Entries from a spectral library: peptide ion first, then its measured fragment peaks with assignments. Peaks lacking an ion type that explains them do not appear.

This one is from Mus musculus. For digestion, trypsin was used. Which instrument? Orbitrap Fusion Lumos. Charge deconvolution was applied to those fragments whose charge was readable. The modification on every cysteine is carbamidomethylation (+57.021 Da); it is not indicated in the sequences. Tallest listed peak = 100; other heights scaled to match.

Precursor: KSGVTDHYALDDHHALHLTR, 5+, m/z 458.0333
110.07|42 (imm H)
136.08|17 (imm Y)
175.12|5 (y1)
209.10|5 (int. HA)
253.09|6 (int. DH)
276.17|17 (y2)
389.25|38 (y3)
454.43|11 (precursor-H2O^5)
454.63|39 (precursor-NH3^5)
454.83|46 (precursor-NH3^5 M+1)
455.03|24 (precursor-NH3^5 M+2)
455.23|9 (precursor-NH3^5 M+3)
526.31|39 (y4)
571.27|8 (b6-NH3)
588.30|14 (b6)
639.39|18 (y5)
708.33|8 (b7-NH3)
710.43|33 (y6)
725.36|22 (b7)
847.49|79 (y7)
888.42|8 (b8)
942.43|5 (b9-NH3)
959.46|8 (b9)
984.55|97 (y8)
1081.56|11 (y9-H2O)
1099.57|59 (y9)
1170.54|5 (b11-NH3)
1187.57|11 (b11)
1196.58|7 (y10-H2O)
1214.60|26 (y10)
1285.57|12 (b12-NH3)
1302.59|16 (b12)
1309.68|6 (y11-H2O)
1327.69|43 (y11)
1398.72|54 (y12)
1559.69|5 (b14-NH3)
1561.79|38 (y13)
1630.72|6 (b15-NH3)
1647.74|5 (b15)
1680.83|6 (y14-H2O)
1698.84|51 (y14)
1813.87|15 (y15)
1896.90|33 (y16-H2O)
1914.92|100 (y16)
1995.97|9 (y17-H2O)
2013.99|46 (y17)
2052.99|18 (y18-H2O)
2071.01|69 (y18)
2140.03|19 (y19-H2O)
2158.04|34 (y19)
P(correct): 0.99